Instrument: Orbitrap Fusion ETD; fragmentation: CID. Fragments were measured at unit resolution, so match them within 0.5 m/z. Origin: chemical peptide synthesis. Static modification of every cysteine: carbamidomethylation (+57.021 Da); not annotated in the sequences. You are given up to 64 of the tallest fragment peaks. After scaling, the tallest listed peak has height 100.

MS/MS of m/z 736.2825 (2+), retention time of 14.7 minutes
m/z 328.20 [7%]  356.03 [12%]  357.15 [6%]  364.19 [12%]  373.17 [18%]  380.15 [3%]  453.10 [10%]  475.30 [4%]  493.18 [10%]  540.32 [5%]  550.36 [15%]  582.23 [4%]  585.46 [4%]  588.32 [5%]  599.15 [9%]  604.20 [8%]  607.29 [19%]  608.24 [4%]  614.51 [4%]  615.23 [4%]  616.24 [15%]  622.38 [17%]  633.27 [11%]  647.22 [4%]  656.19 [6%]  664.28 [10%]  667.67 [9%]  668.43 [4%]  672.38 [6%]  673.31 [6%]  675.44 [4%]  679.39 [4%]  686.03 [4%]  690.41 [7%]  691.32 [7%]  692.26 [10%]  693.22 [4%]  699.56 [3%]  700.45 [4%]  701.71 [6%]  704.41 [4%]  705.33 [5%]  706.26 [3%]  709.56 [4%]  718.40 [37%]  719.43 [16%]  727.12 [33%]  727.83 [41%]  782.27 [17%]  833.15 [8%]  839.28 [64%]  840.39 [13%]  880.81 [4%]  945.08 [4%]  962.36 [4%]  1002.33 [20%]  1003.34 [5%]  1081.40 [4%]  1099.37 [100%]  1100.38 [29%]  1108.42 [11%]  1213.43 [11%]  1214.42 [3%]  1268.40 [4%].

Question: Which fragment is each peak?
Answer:
- 1099.37: y9
- 839.28: y7
- 727.12: p-H2O++
- 1100.38: y9 M+1
- 1002.33: y8
- 607.29: y10++
- 373.17: b4
- 782.27: y6
- 622.38: y5
- 550.36: y9++
- 616.24: b6-NH3
- 840.39: y7 M+1
- 356.03: b4-NH3
- 364.19: y3
- 633.27: b6
- 1108.42: b10
- 1213.43: y10
- 664.28: y11++
- 453.10: b5-NH3
- 493.18: y4
- 604.20: y5-H2O
- 690.41: b7
- 672.38: b7-H2O
- 1003.34: y8 M+1
- 1268.40: b11
- 962.36: b9-NH3
- 1081.40: y9-H2O
- 615.23: b6-H2O
- 1214.42: y10 M+1

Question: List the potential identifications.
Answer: SGNNPYGCEECGK
Confidence: firm

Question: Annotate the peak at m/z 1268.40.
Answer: The m/z 1268.40 peak is b11, meaning the first 11 residues (SGNNPYGCEEC), charge 1+.